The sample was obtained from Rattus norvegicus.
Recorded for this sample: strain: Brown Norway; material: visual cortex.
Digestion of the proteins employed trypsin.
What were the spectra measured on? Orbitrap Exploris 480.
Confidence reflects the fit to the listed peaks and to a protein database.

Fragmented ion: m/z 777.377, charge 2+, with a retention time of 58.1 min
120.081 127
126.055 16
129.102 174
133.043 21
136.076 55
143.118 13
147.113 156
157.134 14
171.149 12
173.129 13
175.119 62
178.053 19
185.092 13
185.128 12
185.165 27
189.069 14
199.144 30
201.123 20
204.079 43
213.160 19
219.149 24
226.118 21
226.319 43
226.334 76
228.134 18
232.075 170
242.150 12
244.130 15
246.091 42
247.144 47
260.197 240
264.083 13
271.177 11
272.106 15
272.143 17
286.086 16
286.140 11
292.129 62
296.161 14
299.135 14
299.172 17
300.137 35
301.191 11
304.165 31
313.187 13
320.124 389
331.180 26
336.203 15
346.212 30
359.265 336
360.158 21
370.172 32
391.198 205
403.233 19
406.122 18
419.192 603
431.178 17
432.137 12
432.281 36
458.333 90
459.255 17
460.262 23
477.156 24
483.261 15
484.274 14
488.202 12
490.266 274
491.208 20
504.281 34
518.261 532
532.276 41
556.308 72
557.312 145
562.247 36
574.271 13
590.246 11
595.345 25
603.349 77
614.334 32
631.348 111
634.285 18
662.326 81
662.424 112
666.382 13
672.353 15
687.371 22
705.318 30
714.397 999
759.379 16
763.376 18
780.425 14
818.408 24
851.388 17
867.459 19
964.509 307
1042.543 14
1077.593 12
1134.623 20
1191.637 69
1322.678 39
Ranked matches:
* AC[Carbamidomethyl]MGGLPSNAYTAIK - confident, 99%
Modifications: carbamidomethylation on C2
Molecular formula: C66H108N18O21S2
Monoisotopic mass: 1552.7378 Da
Backbone bonds with an ion: 12 of 14
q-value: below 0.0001
Protein match: Cathepsin F (Ctsf, Q499S6)
Assigned peaks: 129.102 y1-18 | 133.043 C(cam) immonium | 136.076 Y immonium | 147.113 y1 | 204.079 a2 | 232.075 b2 | 260.197 y2 | 432.281 y4 | 477.156 b5 | 562.247 a6 | 590.246 b6 | 595.345 y5 | 666.382 y6 | 780.425 y7 | 867.459 y8 | 964.509 y9 | 1077.593 y10 | 1134.623 y11 | 1191.637 y12 | 1322.678 y13